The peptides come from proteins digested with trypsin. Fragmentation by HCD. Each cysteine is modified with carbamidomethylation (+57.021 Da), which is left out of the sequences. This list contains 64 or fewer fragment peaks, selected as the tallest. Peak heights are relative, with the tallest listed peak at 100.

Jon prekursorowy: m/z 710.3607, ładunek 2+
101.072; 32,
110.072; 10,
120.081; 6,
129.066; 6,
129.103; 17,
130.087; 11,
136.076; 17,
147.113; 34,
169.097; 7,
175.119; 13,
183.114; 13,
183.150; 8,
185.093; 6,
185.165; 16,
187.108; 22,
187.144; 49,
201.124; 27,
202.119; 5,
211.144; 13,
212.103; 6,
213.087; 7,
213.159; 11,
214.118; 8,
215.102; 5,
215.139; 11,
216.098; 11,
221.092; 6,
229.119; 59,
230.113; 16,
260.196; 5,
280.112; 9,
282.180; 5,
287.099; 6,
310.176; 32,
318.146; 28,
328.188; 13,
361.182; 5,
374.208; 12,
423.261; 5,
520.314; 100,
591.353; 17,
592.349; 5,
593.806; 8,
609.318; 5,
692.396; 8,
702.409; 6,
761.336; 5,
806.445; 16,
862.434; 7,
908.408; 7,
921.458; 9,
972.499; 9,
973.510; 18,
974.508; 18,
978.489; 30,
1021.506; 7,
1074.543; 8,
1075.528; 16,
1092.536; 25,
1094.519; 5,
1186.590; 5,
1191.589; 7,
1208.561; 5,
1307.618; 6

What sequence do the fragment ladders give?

The neutral mass of the precursor (m/z 710.3607, 2+) is 1418.707 Da.

y ladder (C-terminus first), start = water + proton (19.018):
y1 147.113: +128.095 = K
y2 310.176: +163.063 = Y
y3 423.261: +113.085 = L/I
y4 520.314: +97.053 = P
y5 591.353: +71.039 = A
y6 692.396: +101.043 = T
y7 806.445: +114.049 = N
y8 921.458: +115.013 = D
y9 978.489: +57.031 = G
y10 1092.536: +114.047 = N
y11 1191.589: +99.053 = V
Whole peptide (MH+) minus the last y ion: 228.13 = possibly D + L/I, or E + V

The b ions, taken from the N-terminus, build up from a proton (1.007):
b2 229.119: +228.112 = possibly D + L/I, or E + V, or M + P
b3 328.188: +99.069 = V

Result: [228.112 Da]VNGDNTAPLYK, incomplete where a mass is shown. L stands for leucine or isoleucine, which have the same mass.

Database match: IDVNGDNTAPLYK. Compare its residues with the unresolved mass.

- ID: calculated 228.111, observed 228.112
Calculated mass 1418.704 Da; observed 1418.707 Da.

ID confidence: high
Interpreted peaks:
mz,ion
129.103,y(1)-H2O
130.087,y(1)-NH3
136.076,immonium Y
147.113,y(1)
169.097,internal AP
183.150,internal PL-CO
187.108,internal DV-CO
201.124,a(2)
211.144,internal PL
214.118,internal VN
215.102,internal DV
216.098,internal NT
229.119,b(2)
282.180,internal APL
287.099,internal NGD
310.176,y(2)
328.188,b(3)
374.208,internal PLY
423.261,y(3)
520.314,y(4)
591.353,y(5)
692.396,y(6)
806.445,y(7)
921.458,y(8)
978.489,y(9)
1092.536,y(10)
1191.589,y(11)